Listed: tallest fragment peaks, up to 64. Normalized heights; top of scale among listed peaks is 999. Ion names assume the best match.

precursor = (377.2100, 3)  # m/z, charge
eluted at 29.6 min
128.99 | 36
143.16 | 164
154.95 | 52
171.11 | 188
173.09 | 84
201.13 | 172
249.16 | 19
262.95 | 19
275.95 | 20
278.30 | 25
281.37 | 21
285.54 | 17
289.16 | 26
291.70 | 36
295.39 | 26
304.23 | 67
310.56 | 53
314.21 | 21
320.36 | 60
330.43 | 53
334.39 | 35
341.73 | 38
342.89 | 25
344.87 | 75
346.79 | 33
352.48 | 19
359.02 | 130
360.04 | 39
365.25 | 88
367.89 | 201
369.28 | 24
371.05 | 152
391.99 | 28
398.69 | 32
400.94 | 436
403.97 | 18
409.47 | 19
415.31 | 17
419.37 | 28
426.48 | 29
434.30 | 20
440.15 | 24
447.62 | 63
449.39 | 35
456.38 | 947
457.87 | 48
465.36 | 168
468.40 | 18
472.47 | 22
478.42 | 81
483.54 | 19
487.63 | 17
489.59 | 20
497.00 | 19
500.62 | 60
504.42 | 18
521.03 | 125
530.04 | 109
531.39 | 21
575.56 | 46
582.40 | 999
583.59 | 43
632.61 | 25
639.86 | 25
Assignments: 456.38 (y(8)-H2O++ or y(4)-H2O+); 400.94 (y(7)++); 201.13 (b(2)+); 465.36 (y(8)++); 521.03 (y(9)-H2O++); 530.04 (y(9)++); 173.09 (a(2)+ or y(3)++); 575.56 (y(5)+)
Assignment: AEEPKTEVVK (95%)
Modifications: none | Calculated mass: 1128.6027 Da | Share of listed intensity explained: 37% | Source protein: EKN (PHAVU_002G204800g, V7CLG1) | Residues: 83-92 | Protein's organism: Phaseolus vulgaris | Precursor neutral mass: 1128.608 Da | Order not fixed by the main ion series: P4-K5, T6-K10

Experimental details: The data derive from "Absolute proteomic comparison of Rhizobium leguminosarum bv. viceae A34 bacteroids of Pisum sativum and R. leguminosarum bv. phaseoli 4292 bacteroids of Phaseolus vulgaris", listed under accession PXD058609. Sample details: material: root nodule bacteroids. Cleaved with trypsin. Fragmentation by CID; spectra measured on LTQ Orbitrap. Fragment masses are of low resolution, good to about 0.5 m/z.